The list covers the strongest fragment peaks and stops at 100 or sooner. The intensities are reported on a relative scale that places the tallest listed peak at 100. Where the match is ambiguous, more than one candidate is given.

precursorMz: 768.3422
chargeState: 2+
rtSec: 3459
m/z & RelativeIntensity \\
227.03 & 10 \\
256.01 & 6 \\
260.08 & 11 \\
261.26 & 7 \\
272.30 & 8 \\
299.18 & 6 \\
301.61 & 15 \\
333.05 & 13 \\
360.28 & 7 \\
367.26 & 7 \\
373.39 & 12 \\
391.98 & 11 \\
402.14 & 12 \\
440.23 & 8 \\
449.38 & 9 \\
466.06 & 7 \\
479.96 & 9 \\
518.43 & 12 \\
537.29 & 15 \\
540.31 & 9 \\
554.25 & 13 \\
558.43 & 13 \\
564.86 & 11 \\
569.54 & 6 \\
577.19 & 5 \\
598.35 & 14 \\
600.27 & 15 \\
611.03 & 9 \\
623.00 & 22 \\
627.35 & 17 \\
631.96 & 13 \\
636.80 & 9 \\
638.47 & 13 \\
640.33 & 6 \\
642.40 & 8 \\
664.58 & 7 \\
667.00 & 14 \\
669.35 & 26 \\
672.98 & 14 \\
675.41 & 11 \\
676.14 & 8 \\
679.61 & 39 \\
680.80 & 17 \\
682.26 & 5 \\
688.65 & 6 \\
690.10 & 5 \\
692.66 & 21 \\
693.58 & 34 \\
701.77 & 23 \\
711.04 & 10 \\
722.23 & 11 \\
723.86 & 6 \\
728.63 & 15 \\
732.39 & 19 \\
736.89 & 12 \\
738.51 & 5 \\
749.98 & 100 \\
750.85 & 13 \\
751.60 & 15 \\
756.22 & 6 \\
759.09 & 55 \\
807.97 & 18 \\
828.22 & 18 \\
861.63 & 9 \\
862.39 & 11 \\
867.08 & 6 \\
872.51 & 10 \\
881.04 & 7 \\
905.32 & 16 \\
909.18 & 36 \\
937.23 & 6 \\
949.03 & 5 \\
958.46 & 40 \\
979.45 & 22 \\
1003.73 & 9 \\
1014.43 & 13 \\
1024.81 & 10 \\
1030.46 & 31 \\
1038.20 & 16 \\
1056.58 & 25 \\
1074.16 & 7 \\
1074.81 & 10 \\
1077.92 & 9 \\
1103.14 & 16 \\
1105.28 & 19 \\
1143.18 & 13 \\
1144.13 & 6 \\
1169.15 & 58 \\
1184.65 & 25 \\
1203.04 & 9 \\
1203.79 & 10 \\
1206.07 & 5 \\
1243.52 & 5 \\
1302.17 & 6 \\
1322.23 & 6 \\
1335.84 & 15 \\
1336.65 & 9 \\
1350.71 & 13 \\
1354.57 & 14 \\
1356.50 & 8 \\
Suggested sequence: ADFDMLDTFIANY
Chance of being right: 0.99
From protein: Propanediol dehydratase large subunit (pduC, A0A1F2PG46)
Protein positions: 57-69
Specificity: one end was not made by the enzyme
Annotation:
p-H2O++: 759.09
b8: 909.18
y5: 627.35
b12: 1354.57
y3: 367.26

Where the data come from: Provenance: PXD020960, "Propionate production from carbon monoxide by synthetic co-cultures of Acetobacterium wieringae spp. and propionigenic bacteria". Species in the dataset: Acetobacterium wieringae and Anaerotignum neopropionicum DSM 3847. Recorded for this sample: strain: Acetobacterium wieringae strain JM + Anaerotignum neopropionicum DSM 3847; material: cell pellet; treatment: carbon monoxide with 20 mM acetate; medium: basal medium with 1 mM formate, 0.1 g/L yeast extract, 20 mM acetate, CO/N2/CO2 (50:30:20) headspace; time: day 15; extract: SDS lysate, in-gel trypsin digest; fraction: gel slice 2. Digestion: trypsin. The measurements used LTQ Orbitrap as the mass spectrometer and CID for fragmentation. Fragment masses are of low resolution, good to about 0.5 m/z.